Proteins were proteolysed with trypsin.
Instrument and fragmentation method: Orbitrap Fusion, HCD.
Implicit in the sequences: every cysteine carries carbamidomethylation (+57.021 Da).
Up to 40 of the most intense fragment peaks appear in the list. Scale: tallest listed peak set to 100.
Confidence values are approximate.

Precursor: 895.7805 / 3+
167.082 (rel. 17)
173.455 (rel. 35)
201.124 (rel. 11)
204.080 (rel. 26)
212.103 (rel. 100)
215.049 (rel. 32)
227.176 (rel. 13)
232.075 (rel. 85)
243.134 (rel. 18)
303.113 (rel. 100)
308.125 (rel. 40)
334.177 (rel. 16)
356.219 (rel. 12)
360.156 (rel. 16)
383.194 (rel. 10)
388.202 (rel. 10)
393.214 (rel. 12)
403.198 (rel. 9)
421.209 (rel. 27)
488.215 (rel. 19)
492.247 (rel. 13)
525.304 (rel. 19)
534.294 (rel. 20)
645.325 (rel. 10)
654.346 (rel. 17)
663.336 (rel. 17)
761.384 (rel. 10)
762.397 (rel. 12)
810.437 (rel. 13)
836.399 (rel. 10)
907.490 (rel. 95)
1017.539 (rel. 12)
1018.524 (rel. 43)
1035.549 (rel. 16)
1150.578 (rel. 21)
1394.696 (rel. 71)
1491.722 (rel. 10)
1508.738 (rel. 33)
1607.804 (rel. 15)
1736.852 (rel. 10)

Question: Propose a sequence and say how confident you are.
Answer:
1) ACAISGYLLEVNPFDQPGVESYKK (prob. 0.99)

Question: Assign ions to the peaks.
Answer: y4 at 525.304, y5 +E at 654.346, y7 +GV at 810.437, y8 +P at 907.490, y9 +Q at 1035.549, y10 +D at 1150.578, y12 +PF at 1394.696, y13 +N at 1508.738, y14 +V at 1607.804, y15 +E at 1736.852, b2 +AC at 232.075, b3 +A at 303.113, b8 at 836.399, y9-H2O at 1017.539, y9-NH3 at 1018.524, y13-NH3 at 1491.722, a2 at 204.080, IS internal at 201.124, NP internal at 212.103, LL internal at 227.176, LE internal at 243.134, SGY internal at 308.125, GYL internal at 334.177, LLE internal at 356.219, PFD internal at 360.156, PGVE internal at 383.194, ISGY internal at 421.209, PFDQ internal at 488.215

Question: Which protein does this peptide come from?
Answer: Glucose-6-phosphate isomerase (pgi, Q8RHH5), residues 401 to 424.

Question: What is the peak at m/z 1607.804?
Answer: That peak, m/z 1607.804, is y14: the last 14 residues (VNPFDQPGVESYKK), charge 1+.